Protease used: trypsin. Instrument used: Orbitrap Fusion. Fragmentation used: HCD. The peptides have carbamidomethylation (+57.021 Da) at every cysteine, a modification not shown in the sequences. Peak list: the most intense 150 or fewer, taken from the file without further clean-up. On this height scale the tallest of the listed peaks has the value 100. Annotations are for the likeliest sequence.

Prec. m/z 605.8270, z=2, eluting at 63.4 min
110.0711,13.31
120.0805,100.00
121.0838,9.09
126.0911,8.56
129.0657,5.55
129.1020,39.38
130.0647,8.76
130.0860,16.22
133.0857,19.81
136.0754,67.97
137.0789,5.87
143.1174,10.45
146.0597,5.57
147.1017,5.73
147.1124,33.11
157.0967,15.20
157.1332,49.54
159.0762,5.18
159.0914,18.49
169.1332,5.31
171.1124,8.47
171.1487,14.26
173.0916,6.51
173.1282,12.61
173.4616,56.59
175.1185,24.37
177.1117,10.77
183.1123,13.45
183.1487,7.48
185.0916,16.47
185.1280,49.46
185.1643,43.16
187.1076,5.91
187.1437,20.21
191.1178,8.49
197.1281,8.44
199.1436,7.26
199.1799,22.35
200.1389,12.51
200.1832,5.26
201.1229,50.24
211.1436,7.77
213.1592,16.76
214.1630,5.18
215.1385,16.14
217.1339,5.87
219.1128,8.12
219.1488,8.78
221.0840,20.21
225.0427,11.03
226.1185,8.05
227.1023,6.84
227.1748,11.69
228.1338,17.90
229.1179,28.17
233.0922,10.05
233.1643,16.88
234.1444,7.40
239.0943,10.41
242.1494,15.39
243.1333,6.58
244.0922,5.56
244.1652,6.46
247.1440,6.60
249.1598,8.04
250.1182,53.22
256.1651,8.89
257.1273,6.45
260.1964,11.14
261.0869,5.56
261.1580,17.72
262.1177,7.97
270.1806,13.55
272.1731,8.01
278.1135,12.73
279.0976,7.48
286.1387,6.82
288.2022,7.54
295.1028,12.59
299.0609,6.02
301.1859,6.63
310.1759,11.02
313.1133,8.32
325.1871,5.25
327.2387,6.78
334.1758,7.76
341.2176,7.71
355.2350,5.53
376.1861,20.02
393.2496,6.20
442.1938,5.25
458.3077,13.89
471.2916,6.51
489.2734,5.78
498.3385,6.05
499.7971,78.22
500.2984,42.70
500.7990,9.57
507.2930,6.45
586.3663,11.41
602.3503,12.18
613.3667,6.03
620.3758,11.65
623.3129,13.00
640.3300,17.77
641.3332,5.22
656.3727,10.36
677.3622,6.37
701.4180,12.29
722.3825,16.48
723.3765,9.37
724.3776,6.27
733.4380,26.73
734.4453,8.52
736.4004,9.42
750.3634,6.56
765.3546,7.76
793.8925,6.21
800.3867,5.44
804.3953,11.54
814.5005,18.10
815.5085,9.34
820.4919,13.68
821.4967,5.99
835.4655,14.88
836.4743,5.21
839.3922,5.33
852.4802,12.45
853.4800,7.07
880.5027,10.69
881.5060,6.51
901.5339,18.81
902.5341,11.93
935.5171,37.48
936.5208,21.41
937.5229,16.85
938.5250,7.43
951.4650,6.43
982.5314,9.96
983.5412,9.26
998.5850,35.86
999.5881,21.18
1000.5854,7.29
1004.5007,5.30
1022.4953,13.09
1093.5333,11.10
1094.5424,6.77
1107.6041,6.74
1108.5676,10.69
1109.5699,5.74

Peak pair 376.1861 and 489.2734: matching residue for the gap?
gap=113.0873; residue=leucine or isoleucine (L/I); residue mass=113.0841

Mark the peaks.
147.11,y1 +K
261.16,y2 +N
623.31,y5 +TNF
722.38,y6 +V
835.47,y7 +I
982.53,y8 +F
229.12,b2 +DL
376.19,b3 +F
489.27,b4 +I
129.10,y1-H2O
130.09,y1-NH3
201.12,a2
120.08,F immonium
121.08,F immonium+i
836.47,y7+i
983.54,y8+i

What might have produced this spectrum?
DLFIVTNFNK - high, 99%

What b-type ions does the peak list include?
b2, b3 and b4.

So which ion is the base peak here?
The peak at m/z 120.0805 is the ion F immonium, which here means the immonium ion of phenylalanine.

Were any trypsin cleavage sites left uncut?
Count: 0.

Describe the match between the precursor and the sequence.
Calculated m/z 605.8270 implies an error of +0.1 ppm.